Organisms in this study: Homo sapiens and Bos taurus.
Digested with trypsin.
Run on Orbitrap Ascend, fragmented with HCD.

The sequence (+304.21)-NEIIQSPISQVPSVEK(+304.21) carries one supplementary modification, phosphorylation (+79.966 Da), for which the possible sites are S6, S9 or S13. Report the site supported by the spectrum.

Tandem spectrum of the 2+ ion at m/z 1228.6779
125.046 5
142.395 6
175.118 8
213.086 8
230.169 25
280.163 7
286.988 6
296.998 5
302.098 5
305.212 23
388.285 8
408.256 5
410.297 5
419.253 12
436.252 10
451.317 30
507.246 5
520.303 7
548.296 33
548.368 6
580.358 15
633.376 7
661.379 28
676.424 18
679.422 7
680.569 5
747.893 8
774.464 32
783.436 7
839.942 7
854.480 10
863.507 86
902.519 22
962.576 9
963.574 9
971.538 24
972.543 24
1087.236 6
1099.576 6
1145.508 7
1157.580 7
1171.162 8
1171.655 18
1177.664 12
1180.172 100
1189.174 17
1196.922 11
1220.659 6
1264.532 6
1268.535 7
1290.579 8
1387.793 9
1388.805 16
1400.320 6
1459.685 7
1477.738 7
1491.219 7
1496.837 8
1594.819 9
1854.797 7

Looking at y8+ at 1177.664 and y10+ at 1387.793, the match is with S6, not with S9. There is a fit between y5+ at 863.507, y8+ at 1177.664 and y10+ at 1387.793 and S6, and none between y5+ at 863.507, y8+ at 1177.664 and y10+ at 1387.793 and S13. The site turns out to be S6: (+304.21)-NEIIQS(+79.97)PISQVPSVEK(+304.21).

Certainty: 90%
Fragment assignments: y5+ 863.507, b2+ 548.296, b4+ 774.464, y1+ 451.317, b3+ 661.379, b6-H3PO4+ iso1 972.543, b6-H3PO4+ 971.538, whole tag 305.212, b5+ 902.519, y2+ 580.358, y8+ 1177.664, b1+ 419.253, y6+ iso1 963.574, y10+ 1387.793, y6+ 962.576, a2+ 520.303, y3+ 679.422